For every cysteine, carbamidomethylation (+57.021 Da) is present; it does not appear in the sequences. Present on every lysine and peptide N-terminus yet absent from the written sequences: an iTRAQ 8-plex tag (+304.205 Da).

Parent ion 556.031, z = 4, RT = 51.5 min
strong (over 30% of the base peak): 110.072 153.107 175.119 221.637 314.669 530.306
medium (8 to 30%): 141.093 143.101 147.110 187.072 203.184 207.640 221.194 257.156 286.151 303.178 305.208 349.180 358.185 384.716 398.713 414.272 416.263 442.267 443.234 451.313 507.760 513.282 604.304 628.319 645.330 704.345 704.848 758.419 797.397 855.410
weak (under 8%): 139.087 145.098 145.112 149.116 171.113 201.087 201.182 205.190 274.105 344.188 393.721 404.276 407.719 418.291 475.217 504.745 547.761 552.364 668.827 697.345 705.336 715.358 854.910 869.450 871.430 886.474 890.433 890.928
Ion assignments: 110.072 [imm H], 171.113 [VA internal], 175.119 [y1], 187.072 [AD internal], 201.087 [AE internal], 221.637 [b1++], 257.156 [b2++], 274.105 [ADS internal], 286.151 [y2-NH3], 303.178 [y2], 314.669 [b3++], 349.180 [b4-H2O++], 358.185 [b4++], 398.713 [b5-H2O++], 407.719 [b5++], 414.272 [a1], 416.263 [y3], 442.267 [b1], 443.234 [b6++], 507.760 [b7++], 513.282 [y4-NH3], 530.306 [y4], 547.761 [y9++], 604.304 [y10++], 645.330 [y5], 668.827 [y11++], 697.345 [b4-H2O], 704.345 [y12++], 704.848 [y12++ M+1], 715.358 [b4], 758.419 [y6], 797.397 [y14++], 854.910 [y15++], 855.410 [y15++ M+1], 869.450 [y7-NH3], 886.474 [y7], 890.433 [y16++], 890.928 [y16++ M+1]
Peptide call: HADSVAELGEQIDNLQR + a sodium ion in place of a proton (+21.982 Da) (site open) (90%)
Observed mass: 2220.095 Da

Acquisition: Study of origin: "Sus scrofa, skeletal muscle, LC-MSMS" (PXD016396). Origin (species): Sus scrofa domesticus. Digestion: trypsin. These are HCD spectra acquired on Orbitrap Fusion.